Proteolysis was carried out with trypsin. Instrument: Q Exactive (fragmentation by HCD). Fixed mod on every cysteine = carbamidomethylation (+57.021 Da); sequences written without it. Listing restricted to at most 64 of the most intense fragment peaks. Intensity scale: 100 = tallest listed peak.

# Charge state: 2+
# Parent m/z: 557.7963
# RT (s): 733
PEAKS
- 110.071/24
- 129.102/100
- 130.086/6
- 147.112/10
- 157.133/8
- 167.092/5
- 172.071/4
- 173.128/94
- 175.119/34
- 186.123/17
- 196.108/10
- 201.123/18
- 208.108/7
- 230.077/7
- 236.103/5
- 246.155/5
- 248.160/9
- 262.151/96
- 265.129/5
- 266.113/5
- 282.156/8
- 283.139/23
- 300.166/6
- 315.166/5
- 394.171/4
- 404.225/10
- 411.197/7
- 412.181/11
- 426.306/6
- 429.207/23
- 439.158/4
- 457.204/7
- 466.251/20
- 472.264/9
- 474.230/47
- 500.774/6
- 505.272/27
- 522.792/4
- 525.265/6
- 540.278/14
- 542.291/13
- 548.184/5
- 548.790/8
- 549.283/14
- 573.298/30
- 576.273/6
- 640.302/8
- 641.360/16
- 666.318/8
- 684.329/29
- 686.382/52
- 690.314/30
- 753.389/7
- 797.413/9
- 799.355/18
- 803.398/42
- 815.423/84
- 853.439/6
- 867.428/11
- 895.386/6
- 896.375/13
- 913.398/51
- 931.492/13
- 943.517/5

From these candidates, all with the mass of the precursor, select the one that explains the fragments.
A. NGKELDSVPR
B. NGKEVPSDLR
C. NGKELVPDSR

Option: C; peptide: NGKELVPDSR. Matched b and y ions: 11 for A, 9 for B and 15 for C.

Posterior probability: 0.99
Interpreted peaks:
mz,ion
172.071,b2
175.119,y1
186.123,int(GK)
262.151,y2
282.156,b3-H2O
283.139,b3-NH3
300.166,b3
315.166,int(GKE)
411.197,b4-H2O
412.181,b4-NH3
429.207,b4
457.204,y4-NH3
472.264,y8++
474.230,y4
500.774,y9++
525.265,b5-NH3
542.291,b5
548.790,prec-H2O++
549.283,prec-NH3++
573.298,y5
641.360,b6
686.382,y6
797.413,y7-H2O
815.423,y7
853.439,b8
943.517,y8